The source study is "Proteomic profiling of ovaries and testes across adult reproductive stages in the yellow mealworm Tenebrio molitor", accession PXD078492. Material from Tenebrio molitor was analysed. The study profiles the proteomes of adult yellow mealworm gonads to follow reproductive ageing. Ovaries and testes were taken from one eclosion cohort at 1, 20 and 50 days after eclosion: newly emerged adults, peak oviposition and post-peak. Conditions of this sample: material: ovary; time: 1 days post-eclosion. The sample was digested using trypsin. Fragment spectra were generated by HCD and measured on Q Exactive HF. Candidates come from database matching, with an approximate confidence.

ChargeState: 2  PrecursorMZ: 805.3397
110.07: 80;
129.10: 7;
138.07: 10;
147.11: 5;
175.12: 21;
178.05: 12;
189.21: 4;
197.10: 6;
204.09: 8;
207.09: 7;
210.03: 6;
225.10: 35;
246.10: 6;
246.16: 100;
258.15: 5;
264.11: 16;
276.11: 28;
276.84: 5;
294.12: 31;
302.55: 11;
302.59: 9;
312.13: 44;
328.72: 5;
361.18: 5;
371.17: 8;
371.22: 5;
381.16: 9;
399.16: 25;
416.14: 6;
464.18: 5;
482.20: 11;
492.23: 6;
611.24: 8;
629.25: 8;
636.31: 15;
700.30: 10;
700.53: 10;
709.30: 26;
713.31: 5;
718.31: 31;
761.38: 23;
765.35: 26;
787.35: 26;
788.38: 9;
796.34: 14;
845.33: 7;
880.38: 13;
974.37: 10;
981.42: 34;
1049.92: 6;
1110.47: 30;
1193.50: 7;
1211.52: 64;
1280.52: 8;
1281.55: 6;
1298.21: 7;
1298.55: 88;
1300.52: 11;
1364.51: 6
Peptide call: SSHSTETDEQFDAR (very strong, 99%)
Mods: none | Molecular formula: C64H96N20O29 | Theoretical neutral mass: 1608.6652 Da | Precursor error: -0.2 ppm | Intensity explained: 72% | Protein match: Cytochrome c oxidase subunit 5A, mitochondrial (GEV33_004642, A0A8J6LEA4) | Taxon: Tenebrio molitor | Neutral mass: 1608.665 Da | Order taken from the database: Q10-F11
Ions assigned: 110.07: imm. H, 175.12: y1, 197.10: int(SH-CO), 207.09: int(SH-H2O), 225.10: int(SH), 246.16: y2, 294.12: b3-H2O, 312.13: b3, 361.18: y3, 381.16: b4-H2O, 399.16: b4, 482.20: b5-H2O, 611.24: b6-H2O, 629.25: b6, 636.31: y5, 709.30: y12-H2O++, 718.31: y12++, 765.35: y6, 796.34: precursor-H2O++, 845.33: b8, 880.38: y7, 974.37: b9, 981.42: y8, 1110.47: y9, 1193.50: y10-H2O, 1211.52: y10, 1298.55: y11, 1364.51: b12